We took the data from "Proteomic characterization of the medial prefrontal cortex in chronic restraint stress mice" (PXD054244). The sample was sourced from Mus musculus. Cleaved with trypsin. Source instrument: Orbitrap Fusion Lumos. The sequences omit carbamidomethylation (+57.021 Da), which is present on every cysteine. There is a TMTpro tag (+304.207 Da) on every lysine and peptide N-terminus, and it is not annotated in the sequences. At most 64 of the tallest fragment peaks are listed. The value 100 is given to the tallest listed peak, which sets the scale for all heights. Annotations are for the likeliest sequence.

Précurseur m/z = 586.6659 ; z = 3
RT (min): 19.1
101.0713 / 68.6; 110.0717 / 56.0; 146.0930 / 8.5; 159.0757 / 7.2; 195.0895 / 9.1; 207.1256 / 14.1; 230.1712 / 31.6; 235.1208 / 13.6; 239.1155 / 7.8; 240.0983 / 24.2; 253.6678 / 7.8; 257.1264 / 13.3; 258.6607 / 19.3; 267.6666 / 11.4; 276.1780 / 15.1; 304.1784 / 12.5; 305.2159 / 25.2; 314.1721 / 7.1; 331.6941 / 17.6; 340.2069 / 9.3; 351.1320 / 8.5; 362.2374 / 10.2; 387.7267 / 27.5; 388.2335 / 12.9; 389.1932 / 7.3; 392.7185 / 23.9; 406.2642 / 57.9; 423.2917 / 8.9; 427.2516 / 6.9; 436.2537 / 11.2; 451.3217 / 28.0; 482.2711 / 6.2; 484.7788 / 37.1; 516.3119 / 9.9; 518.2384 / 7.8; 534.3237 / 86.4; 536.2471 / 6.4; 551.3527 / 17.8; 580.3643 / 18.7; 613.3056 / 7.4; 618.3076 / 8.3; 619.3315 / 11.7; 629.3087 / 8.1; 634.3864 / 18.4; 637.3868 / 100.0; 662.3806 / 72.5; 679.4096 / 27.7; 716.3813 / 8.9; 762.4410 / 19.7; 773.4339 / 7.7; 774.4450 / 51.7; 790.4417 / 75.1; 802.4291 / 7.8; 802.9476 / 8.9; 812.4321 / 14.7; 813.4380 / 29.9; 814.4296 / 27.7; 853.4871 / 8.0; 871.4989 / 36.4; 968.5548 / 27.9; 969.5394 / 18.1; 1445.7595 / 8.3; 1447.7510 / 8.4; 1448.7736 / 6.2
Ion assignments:
451.3217 y1 +K
580.3643 y2 +E
637.3868 y3 +G
774.4450 y4 +H
387.7267 y4(2+)
871.4989 y5 +P
436.2537 y5(2+)
968.5548 y6 +P
484.7788 y6(2+)
406.2642 b1 +T
534.3237 b2 +Q
662.3806 b3 +Q
790.4417 b4 +Q
853.4871 y5-H2O
427.2516 y5-H2O(2+)
516.3119 b2-H2O
634.3864 a3
762.4410 a4
195.0895 int. HG
207.1256 int. PH-CO
235.1208 int. PH
257.1264 int. QQ
389.1932 int. PPHG
518.2384 int. PPHGE
101.0713 immonium Q
110.0717 immonium H
305.2159 intact tag
Candidate: TQQQPPHGEK [0.99]
Formula: C64[13C]14H126N18[15N]4O23
Precursor mass error: +2.4 ppm
Cleavages seen: 9 of 9
Source protein: Valine--tRNA ligase (Vars1, Q9Z1Q9)